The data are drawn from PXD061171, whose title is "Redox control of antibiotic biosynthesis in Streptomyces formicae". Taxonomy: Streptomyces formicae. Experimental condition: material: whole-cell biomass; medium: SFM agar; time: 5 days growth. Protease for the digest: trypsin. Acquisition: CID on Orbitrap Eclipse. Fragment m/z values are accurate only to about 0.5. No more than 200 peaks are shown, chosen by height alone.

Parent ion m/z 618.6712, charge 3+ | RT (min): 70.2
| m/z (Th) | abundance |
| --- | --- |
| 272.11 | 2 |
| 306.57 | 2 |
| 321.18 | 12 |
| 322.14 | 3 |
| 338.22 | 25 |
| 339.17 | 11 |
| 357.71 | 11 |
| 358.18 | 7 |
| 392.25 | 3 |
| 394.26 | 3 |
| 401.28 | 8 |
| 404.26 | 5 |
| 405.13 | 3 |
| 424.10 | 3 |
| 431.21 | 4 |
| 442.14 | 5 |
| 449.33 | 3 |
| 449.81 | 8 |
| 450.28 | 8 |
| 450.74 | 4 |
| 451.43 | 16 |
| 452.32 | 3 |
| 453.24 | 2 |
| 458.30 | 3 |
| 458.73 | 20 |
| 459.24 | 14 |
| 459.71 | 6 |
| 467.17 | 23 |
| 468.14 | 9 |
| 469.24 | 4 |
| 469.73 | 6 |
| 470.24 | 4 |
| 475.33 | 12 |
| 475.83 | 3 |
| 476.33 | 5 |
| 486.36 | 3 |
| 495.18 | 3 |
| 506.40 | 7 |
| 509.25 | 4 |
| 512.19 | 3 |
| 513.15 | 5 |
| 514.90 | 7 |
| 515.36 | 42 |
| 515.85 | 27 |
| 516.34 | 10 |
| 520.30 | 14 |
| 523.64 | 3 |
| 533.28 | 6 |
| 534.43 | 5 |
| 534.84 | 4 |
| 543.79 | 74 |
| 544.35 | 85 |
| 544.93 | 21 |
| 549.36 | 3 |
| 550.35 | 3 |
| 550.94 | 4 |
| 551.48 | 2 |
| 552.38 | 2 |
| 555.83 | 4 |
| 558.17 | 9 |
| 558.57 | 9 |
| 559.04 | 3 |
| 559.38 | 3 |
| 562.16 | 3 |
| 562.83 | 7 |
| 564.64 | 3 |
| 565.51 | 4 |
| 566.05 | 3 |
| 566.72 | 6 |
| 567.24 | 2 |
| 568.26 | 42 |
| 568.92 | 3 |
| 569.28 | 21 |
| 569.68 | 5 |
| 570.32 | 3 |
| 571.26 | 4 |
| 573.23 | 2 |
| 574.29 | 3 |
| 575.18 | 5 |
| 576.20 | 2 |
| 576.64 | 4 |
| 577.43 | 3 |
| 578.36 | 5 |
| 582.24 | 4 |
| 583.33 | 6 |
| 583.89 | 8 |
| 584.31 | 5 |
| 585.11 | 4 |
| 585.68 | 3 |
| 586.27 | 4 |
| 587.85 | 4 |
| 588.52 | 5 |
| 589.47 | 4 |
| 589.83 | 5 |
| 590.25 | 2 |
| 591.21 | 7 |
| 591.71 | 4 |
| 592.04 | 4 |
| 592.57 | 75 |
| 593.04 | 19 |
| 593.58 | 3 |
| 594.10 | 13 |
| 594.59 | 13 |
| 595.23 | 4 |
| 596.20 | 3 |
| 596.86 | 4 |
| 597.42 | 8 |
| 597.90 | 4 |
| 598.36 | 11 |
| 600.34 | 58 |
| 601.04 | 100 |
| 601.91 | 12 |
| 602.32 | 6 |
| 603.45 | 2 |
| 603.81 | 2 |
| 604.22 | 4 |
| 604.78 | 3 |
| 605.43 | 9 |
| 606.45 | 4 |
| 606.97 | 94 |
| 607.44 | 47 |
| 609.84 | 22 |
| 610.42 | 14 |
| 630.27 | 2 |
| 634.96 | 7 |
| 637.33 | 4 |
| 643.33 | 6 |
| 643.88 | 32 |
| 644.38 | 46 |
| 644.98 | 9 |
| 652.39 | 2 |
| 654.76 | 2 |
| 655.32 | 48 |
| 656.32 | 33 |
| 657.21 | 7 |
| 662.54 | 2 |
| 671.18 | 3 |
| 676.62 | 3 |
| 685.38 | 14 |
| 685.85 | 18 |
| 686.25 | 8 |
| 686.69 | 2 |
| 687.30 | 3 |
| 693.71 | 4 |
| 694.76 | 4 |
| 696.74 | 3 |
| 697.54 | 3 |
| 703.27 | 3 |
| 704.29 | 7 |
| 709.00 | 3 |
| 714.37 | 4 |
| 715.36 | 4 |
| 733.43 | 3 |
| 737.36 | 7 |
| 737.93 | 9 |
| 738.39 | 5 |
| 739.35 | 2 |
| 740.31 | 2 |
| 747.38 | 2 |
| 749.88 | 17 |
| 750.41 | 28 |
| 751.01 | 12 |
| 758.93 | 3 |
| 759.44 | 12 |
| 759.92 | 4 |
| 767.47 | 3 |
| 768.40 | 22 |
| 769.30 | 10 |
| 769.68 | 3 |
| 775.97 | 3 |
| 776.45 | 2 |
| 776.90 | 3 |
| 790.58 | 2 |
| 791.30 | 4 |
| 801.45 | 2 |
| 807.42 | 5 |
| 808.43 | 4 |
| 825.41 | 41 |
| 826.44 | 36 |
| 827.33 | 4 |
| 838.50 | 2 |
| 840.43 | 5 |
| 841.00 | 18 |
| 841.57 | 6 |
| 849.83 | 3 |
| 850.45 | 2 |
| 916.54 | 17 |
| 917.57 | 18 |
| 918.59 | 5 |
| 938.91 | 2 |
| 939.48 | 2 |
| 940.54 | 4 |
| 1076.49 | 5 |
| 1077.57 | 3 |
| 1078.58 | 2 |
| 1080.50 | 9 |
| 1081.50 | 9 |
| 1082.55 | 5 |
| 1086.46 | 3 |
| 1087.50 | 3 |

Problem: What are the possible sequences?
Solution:
- [TMTpro]-VAPAASDLGLSTEYR (prob. 99%)

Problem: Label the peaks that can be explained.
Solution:
y2+: 338.22
y3+: 467.17
y4+: 568.26
y5+: 655.32
y6+: 768.40
y7+: 825.41
b2+: 475.33
b6+: 801.45
b7+: 916.54
b7++: 458.73
b8++: 515.36
b9++: 543.79
b10++: 600.34
b11++: 643.88
y2-NH3+: 321.18
b7-H2O++: 449.81
b12-H2O++: 685.38
b13-H2O++: 749.88
y3+ 13C: 468.14
y6+ 13C: 769.30

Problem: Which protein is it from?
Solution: Beta-galactosidase (KY5_6360c, A0A291QIJ0), residues 773 to 787.